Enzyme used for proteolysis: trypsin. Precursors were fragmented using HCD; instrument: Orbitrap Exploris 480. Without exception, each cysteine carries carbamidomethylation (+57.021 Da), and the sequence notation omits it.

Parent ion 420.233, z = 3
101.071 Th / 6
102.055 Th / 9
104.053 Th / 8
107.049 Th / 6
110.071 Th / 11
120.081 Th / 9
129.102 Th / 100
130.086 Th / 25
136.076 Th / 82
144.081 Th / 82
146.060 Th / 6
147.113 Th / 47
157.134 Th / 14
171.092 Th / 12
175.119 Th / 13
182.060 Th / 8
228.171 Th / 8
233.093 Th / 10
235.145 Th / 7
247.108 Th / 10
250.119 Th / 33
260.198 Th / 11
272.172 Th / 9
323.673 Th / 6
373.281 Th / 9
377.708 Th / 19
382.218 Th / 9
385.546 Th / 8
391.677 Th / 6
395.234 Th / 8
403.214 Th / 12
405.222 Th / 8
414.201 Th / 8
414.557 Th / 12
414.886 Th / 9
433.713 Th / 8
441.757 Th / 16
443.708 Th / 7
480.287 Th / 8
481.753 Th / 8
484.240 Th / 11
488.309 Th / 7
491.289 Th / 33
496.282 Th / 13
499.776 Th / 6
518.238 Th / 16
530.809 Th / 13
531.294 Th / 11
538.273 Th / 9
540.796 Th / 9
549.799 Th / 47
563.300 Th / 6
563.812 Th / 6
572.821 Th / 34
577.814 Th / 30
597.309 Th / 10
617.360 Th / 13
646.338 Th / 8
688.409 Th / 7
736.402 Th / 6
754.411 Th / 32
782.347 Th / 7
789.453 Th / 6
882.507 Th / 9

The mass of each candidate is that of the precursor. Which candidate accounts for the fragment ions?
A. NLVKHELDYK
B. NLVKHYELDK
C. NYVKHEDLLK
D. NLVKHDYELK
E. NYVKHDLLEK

Candidate C: NYVKHEDLLK.

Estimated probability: 99%
Ion assignments: 102.055 [E immonium], 110.071 [H immonium], 129.102 [y1-H2O], 130.086 [y1-NH3], 136.076 [Y immonium], 147.113 [y1], 250.119 [a2], 260.198 [y2], 373.281 [y3], 377.708 [y6++], 382.218 [y9+++], 414.557 [prec-NH3+++], 441.757 [y7++], 443.708 [b7++], 488.309 [y4], 491.289 [y8++], 563.812 [y9-H2O++], 572.821 [y9++], 617.360 [y5], 736.402 [y6-H2O], 754.411 [y6], 882.507 [y7]